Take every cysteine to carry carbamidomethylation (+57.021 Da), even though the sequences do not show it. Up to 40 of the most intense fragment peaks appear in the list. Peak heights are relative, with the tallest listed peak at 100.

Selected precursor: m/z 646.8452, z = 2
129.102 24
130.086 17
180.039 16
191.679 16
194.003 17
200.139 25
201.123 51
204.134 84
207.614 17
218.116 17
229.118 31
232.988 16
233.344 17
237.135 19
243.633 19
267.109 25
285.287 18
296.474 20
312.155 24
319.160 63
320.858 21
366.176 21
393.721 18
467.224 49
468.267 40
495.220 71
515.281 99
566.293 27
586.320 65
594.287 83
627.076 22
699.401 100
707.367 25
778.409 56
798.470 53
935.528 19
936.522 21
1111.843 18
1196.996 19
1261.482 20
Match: N(deam)IEHVLAPVDGK
ID confidence: 0.98
Mods: deamidation on N1
Elemental formula: C57H93N15O19
Mass error: -1.1 ppm
Intensity explained: 76%
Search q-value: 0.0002
Taxon: Flavobacterium johnsoniae
Fragment annotation:
m/z 204.134: y(2)+ +GK
m/z 319.160: y(3)+ +D
m/z 515.281: y(5)+ +PV
m/z 586.320: y(6)+ +A
m/z 699.401: y(7)+ +L
m/z 798.470: y(8)+ +V
m/z 935.528: y(9)+ +H
m/z 468.267: y(9)++
m/z 229.118: b(2)+ +N(deam)I
m/z 495.220: b(4)+ +EH
m/z 594.287: b(5)+ +V
m/z 707.367: b(6)+ +L
m/z 778.409: b(7)+ +A
m/z 129.102: y(1)-H2O+
m/z 130.086: y(1)-NH3+
m/z 201.123: a(2)+
m/z 467.224: a(4)+
m/z 566.293: a(5)+
m/z 237.135: HV internal
m/z 267.109: EH internal
m/z 312.155: PVD internal
m/z 366.176: EHV internal

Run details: Sample origin: Flavobacterium johnsoniae UW101. Experimental condition: strain: UW101; extract: SDS-PAGE gel bands, trypsin digest. Enzyme used for proteolysis: trypsin. Instrument used: Orbitrap Fusion Lumos.